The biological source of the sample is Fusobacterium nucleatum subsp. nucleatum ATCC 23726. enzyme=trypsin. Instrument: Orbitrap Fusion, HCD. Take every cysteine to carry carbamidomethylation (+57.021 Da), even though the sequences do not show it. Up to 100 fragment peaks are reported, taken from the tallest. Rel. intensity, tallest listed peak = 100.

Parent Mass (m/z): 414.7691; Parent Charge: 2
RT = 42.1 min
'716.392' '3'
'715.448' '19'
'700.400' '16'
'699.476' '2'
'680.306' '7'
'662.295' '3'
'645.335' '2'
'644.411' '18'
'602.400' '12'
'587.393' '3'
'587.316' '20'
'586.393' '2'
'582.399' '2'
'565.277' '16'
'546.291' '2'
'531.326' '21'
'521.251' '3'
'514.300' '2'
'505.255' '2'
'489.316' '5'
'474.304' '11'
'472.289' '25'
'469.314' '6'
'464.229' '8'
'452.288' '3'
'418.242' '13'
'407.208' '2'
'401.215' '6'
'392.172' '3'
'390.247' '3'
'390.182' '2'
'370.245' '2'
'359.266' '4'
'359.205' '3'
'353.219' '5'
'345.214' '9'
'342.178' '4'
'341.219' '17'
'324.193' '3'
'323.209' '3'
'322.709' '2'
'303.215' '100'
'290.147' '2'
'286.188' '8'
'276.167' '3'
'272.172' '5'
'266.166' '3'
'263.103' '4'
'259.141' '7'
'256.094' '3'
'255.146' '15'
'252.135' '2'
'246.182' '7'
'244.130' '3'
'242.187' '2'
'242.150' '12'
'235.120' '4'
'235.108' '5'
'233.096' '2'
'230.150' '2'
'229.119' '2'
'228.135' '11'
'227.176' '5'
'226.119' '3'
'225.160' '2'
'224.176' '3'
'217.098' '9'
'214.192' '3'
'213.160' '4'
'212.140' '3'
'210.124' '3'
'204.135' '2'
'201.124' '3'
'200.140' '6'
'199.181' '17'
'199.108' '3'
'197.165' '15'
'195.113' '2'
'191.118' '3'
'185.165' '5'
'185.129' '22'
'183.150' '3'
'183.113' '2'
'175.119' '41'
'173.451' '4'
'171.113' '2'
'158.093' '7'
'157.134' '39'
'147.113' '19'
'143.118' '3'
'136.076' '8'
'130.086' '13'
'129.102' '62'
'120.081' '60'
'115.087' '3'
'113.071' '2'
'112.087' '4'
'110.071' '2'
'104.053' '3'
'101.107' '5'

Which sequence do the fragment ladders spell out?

In neutral form, the 2+ precursor at m/z 414.7691 has a mass of 827.524 Da.

y series read C-terminus first; origin at water plus a proton (19.018):
y1 175.119: +156.101 = R
y2 303.215: +128.096 = K
y3 418.242: +115.027 = D
y4 531.326: +113.084 = L/I
y5 644.411: +113.085 = L/I
y6 715.448: +71.037 = A
Subtracting the last y ion from MH+: 113.08 = L/I

The spectrum matches IAIIDKR, whose calculated mass is 827.523 Da. The ladders do not distinguish L from I.

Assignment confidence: very high
Fragment assignments: 101.107 (immonium K) | 112.087 (immonium R-NH3) | 157.134 (a2+) | 158.093 (y1-NH3+) | 175.119 (y1+) | 185.129 (b2+) | 266.166 (y4++) | 286.188 (y2-NH3+) | 303.215 (y2+) | 322.709 (y5++) | 401.215 (y3-NH3+) | 418.242 (y3+) | 514.300 (y4-NH3+) | 531.326 (y4+) | 644.411 (y5+) | 715.448 (y6+)
Another precursor seems to contribute: KIQVIVK [z=2] - 147.113 (y1+) | 242.187 (b2+) | 246.182 (y2+) | 359.266 (y3+) | 370.245 (b3+) | 469.314 (b4+) | 582.399 (b5+) | 586.393 (y5+) | 699.476 (y6+)